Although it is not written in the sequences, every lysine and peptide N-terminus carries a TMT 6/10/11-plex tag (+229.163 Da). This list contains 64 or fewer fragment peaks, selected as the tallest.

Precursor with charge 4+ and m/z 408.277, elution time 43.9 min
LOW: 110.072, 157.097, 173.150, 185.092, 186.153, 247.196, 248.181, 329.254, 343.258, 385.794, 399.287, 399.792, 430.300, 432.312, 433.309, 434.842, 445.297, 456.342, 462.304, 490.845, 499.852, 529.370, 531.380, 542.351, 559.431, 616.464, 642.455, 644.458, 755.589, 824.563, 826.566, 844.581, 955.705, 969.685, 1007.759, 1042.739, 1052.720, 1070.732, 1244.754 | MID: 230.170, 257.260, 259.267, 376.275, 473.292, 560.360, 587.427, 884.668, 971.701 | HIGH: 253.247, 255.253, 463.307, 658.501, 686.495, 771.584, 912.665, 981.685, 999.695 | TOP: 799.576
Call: KVIISAPSK
Certainty: 99%
Molecular formula: C67[13C]12H139N14[15N]3O18
Explained intensity: 75%
Measured neutral mass: 1629.079 Da
Order not shown by the fragments: none
Explained peaks: 157.097 is internal-PS-28; 185.092 is internal-PS; 230.170 is tag ion; 376.275 is y1; 445.297 is y2-18; 463.307 is y2; 542.351 is y3-18; 559.431 is a1; 560.360 is y3; 587.427 is b1; 658.501 is a2; 686.495 is b2; 771.584 is a3; 799.576 is b3; 884.668 is a4; 912.665 is b4; 971.701 is a5; 981.685 is b5-18; 999.695 is b5; 1042.739 is a6; 1052.720 is b6-18; 1070.732 is b6

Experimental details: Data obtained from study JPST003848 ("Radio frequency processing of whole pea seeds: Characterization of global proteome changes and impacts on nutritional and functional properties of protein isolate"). Material from Lathyrus oleraceus subsp. oleraceus was analysed. Recorded for this sample: material: seed protein isolate. enzyme=trypsin. Acquired on Q Exactive.